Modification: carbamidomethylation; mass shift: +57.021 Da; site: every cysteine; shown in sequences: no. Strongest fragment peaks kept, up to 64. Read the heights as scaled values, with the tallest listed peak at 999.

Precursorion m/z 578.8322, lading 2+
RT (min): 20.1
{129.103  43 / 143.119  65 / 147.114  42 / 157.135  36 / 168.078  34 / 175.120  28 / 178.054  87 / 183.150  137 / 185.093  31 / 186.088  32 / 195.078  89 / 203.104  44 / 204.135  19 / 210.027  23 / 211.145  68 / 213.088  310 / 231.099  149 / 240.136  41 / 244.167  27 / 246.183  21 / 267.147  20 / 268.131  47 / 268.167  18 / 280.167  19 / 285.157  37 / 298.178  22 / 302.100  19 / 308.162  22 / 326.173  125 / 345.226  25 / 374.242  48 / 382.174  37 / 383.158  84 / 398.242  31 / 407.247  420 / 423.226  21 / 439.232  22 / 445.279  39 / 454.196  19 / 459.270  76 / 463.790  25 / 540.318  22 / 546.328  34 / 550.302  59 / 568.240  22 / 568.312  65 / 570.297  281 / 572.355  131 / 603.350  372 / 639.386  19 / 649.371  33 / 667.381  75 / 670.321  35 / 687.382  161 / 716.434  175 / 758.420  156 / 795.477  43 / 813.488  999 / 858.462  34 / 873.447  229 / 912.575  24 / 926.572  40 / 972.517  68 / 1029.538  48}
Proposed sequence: ETIPLGTAGAVK (high, 99%)
PTMs: none | Molecular formula: C51H89N13O17 | Monoisotopic mass: 1155.6499 Da | Protein match: Putative mannose-1-phosphate guanylyltransferase (KsCSTR_34960, Q1Q6W7) | Protein positions: 79-90 | Neutral mass: 1155.650 Da
Marked peaks:
- 813.488: y9
- 407.247: y9++
- 603.350: y7
- 213.088: b2-H2O
- 716.434: y8
- 231.099: b2
- 183.150: int IP-CO
- 326.173: b3-H2O
- 211.145: int IP
- 374.242: y4
- 203.104: a2
- 795.477: y9-H2O
- 129.103: y1-H2O
- 147.114: y1
- 926.572: y10
- 445.279: y5
- 546.328: y6
- 398.242: y9-H2O++
- 463.790: y10++
- 423.226: b4-H2O
- 246.183: y2
- 268.167: int PLG

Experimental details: Source species: Candidatus Kuenenia stuttgartensis. Sample details: run type: fraction series; strain: CSTR1; material: cell extract; extract: size exclusion fraction F17 (0.5 mL); fraction: F17. Protease used: trypsin. The mass spectrometer used was Orbitrap Fusion, with HCD as the fragmentation method.